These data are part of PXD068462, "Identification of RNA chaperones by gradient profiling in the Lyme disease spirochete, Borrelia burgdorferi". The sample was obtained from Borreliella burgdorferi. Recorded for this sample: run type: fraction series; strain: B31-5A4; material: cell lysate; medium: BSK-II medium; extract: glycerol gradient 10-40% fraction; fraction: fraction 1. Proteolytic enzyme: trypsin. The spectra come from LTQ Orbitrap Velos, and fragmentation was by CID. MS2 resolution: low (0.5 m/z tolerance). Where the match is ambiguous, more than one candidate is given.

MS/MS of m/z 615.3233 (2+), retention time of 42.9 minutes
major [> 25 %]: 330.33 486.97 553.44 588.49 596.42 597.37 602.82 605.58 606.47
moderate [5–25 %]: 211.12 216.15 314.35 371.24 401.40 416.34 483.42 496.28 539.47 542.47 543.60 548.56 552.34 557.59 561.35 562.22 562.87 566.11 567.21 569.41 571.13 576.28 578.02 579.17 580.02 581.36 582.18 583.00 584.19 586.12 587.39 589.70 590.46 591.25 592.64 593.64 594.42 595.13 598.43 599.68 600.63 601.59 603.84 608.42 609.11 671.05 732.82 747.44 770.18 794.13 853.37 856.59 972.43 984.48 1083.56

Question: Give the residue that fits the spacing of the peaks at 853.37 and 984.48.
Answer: That is a gap of 131.11, so it matches methionine (M) (residue mass 131.04).

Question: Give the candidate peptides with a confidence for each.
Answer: AGEPKC(+57.02)PLMVK
Probability correct: 99%

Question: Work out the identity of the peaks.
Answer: b5 = 483.42 | y8^2 = 486.97 | b10^2 or y9-H2O^2 = 542.47 | y10^2 = 580.02 | y5 = 587.39 | p-H2O^2 = 606.47 | y6 = 747.44 | b8 = 853.37 | y8 = 972.43 | b9 = 984.48

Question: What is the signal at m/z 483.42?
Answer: You are looking at b5 at m/z 483.42, which corresponds to the first 5 residues (AGEPK), charge 1+.